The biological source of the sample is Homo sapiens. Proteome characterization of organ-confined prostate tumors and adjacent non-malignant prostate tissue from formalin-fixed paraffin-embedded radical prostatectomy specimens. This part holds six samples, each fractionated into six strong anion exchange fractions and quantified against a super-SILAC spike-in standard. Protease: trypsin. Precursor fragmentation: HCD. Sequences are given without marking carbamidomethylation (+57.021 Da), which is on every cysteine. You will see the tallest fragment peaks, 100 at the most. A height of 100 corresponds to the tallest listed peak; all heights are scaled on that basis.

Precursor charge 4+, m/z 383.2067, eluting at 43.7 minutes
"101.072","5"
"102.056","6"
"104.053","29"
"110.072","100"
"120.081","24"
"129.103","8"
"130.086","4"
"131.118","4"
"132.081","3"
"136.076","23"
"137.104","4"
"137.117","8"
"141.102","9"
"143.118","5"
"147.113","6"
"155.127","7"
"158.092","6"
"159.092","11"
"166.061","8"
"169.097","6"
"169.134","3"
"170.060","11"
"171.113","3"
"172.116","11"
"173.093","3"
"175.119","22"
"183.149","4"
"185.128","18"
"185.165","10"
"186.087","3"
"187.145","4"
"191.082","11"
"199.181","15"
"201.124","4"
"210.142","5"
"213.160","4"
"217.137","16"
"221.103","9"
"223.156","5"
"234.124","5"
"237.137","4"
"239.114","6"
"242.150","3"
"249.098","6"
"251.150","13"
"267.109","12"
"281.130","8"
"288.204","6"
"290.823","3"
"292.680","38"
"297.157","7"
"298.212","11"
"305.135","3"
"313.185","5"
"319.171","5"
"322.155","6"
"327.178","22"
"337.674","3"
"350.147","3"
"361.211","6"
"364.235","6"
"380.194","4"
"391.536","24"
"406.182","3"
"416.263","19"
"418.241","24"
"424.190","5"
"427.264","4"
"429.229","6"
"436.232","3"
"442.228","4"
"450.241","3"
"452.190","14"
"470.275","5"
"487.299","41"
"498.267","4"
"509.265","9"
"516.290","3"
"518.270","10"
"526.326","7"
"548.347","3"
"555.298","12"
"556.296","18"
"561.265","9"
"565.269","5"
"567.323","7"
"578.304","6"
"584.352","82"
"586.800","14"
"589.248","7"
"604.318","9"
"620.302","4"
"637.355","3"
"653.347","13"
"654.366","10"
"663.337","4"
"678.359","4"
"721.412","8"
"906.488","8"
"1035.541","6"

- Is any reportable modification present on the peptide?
  No, none.

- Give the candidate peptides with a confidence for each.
  MLLHEGQHPAQLR (0.99)

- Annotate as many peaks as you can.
  m/z 101.072: Imm-Q
m/z 102.056: Imm-E
m/z 104.053: Imm-M
m/z 110.072: Imm-H
m/z 141.102: internal PA-28
m/z 158.092: y1-17
m/z 169.097: internal PA
m/z 175.119: y1
m/z 186.087: internal GQ
m/z 217.137: a2
m/z 223.156: internal LH-28
m/z 239.114: internal HE-28
m/z 242.150: internal QL
m/z 249.098: internal HE-18
m/z 251.150: internal LH
m/z 267.109: internal HE
m/z 288.204: y2
m/z 292.680: y5^2
m/z 297.157: internal PAQ
m/z 313.185: internal AQL
m/z 361.211: y6^2
m/z 364.235: internal LLH
m/z 380.194: internal LHE
m/z 391.536: y10^3
m/z 416.263: y3
m/z 429.229: y11^3
m/z 452.190: internal HEGQ
m/z 470.275: y4-17
m/z 487.299: y4
m/z 509.265: y9-18^2
m/z 518.270: y9^2
m/z 567.323: y5-17
m/z 584.352: y5
m/z 586.800: y10^2
m/z 721.412: y6
m/z 906.488: y8
m/z 1035.541: y9

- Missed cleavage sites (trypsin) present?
  It has none.

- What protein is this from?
  Pyrroline-5-carboxylate reductase 3 (PYCR3, Q53H96), residues 219 to 231.

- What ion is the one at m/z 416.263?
  m/z: 416.263 | Ion: y3 | Description: the last 3 residues (QLR), charge 1+

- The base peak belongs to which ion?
  m/z 110.072 is assigned as Imm-H, that is, the immonium ion of histidine.